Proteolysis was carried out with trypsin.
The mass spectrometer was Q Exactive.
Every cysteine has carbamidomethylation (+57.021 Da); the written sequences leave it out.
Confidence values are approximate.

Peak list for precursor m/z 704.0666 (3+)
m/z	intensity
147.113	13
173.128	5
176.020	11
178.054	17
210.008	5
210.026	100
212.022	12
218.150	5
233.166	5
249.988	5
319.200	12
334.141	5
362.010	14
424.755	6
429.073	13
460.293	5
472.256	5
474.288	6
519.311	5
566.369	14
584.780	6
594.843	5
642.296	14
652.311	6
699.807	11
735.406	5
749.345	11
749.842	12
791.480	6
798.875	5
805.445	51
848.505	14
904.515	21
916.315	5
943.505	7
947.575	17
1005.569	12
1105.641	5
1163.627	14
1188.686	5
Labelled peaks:
147.113: y1
218.150: y2
319.200: y3
519.311: y5
805.445: y8
904.515: y9
1005.569: y10
1163.627: y12
566.369: b5
791.480: b7
848.505: b8
424.755: b8^2
947.575: b9
474.288: b9^2
1105.641: b11
1188.686: b12-18
594.843: b12-18^2
Best match: KPVQLPQGVSATVTGQTVTAK
How sure: firm, 99%
PTMs: none; Precursor mass error: -0.7 ppm; Matched intensity: 43%; Bond coverage: 11 of 20; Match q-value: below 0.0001; Precursor neutral mass: 2109.178 Da